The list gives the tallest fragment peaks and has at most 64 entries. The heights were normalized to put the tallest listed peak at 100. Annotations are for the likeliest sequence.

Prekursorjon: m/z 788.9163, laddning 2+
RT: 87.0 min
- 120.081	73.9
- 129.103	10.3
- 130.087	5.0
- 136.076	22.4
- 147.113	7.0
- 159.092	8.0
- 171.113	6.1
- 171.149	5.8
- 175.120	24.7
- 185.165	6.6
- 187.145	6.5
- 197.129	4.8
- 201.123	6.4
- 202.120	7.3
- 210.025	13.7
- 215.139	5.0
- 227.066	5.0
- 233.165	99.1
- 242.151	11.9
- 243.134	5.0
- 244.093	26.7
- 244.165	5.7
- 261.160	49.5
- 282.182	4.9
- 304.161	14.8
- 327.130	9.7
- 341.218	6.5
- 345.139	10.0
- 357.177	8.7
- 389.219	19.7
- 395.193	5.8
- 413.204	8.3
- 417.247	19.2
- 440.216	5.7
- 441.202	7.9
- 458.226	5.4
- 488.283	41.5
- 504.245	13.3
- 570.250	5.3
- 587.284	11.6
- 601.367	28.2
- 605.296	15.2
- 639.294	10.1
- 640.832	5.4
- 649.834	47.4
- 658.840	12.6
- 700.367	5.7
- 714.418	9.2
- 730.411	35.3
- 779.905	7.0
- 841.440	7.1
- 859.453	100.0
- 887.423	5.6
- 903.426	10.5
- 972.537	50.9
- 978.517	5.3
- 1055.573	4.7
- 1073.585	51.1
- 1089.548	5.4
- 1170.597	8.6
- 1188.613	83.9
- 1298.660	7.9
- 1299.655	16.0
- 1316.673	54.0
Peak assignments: y1 +R at 175.12, y2 +E at 304.16, y3 +L at 417.25, y4 +A at 488.28, y5 +I at 601.37, y6 +E at 730.41, y7 +E at 859.45, y8 +I at 972.54, y9 +T at 1073.59, y10 +D at 1188.61, y11 +Q at 1316.67, y11++ at 658.84, b2 +FL at 261.16, b3 +Q at 389.22, b4 +D at 504.25, b5 +T at 605.30, b9 at 1089.55, y7-H2O at 841.44, y9-H2O at 1055.57, y10-H2O at 1170.60, y11-H2O at 1298.66, y11-NH3 at 1299.66, y11-H2O++ at 649.83, b5-H2O at 587.28, b6-H2O at 700.37, a2 at 233.17, p-H2O++ at 779.91, internal TI-CO at 187.15, internal TI-H2O at 197.13, internal TI at 215.14, internal LQ at 242.15, internal IE at 243.13, internal QD at 244.09, internal QDT-H2O at 327.13, internal QDT at 345.14, internal LQD at 357.18, internal LQDT at 458.23, Imm-F at 120.08
Top candidate: FLQDTIEEIALER
Confidence: very strong
Alternative assignments: none
Modifications: none; Error: +2.3 ppm; Backbone bonds with an ion: 11 of 12

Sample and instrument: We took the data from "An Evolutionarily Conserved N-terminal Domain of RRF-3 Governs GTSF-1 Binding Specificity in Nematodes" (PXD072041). Species listed for the study: Caenorhabditis briggsae and Pristionchus pacificus. Sample conditions: material: whole animals (gravid adults); genotype: wild type; treatment: IgG control (rabbit IgG); time: adult; extract: immunoprecipitation. For digestion, trypsin was used. Acquired on Q Exactive Plus with HCD.